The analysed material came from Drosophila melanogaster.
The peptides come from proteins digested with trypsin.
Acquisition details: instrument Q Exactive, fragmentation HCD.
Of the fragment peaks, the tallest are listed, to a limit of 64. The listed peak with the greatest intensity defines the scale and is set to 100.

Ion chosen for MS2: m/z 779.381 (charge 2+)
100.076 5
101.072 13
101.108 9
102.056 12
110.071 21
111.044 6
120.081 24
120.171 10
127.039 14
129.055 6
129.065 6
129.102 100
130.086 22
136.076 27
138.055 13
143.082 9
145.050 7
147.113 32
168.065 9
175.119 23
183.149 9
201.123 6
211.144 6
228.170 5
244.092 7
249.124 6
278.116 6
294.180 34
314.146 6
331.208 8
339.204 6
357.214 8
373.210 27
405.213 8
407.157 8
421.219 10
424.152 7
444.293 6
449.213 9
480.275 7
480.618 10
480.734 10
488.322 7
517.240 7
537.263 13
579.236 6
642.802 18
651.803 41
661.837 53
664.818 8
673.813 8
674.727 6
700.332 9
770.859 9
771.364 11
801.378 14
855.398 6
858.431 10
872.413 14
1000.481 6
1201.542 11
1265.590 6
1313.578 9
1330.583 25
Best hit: KVESNQATYNEFK
Certainty: very high, 99%
PTMs: none | Elemental formula: C68H104N18O24 | Calculated mass: 1556.7471 Da | Explained intensity: 52% | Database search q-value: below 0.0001 | Source protein: Gag protein (gag, Q967T3) | Observed mass: 1556.747 Da | Order not shown by the fragments: K1-V2, S4-N5, N10-E11
Peak identities:
| m/z | ion |
|---|---|
| 101.072 | immonium Q |
| 101.108 | a1 |
| 102.056 | immonium E |
| 120.081 | immonium F |
| 129.102 | y1-H2O |
| 130.086 | y1-NH3 |
| 136.076 | immonium Y |
| 147.113 | y1 |
| 211.144 | b2-NH3 |
| 228.170 | b2 |
| 294.180 | y2 |
| 314.146 | int NQA |
| 339.204 | b3-H2O |
| 357.214 | b3 |
| 405.213 | y3-H2O |
| 407.157 | int YNE |
| 537.263 | y4 |
| 700.332 | y5 |
| 770.859 | precursor-NH3++ |
| 771.364 | precursor-NH3++ iso1 |
| 801.378 | y6 |
| 855.398 | y7-NH3 |
| 858.431 | b8 |
| 872.413 | y7 |
| 1000.481 | y8 |
| 1201.542 | y10 |
| 1313.578 | y11-NH3 |
| 1330.583 | y11 |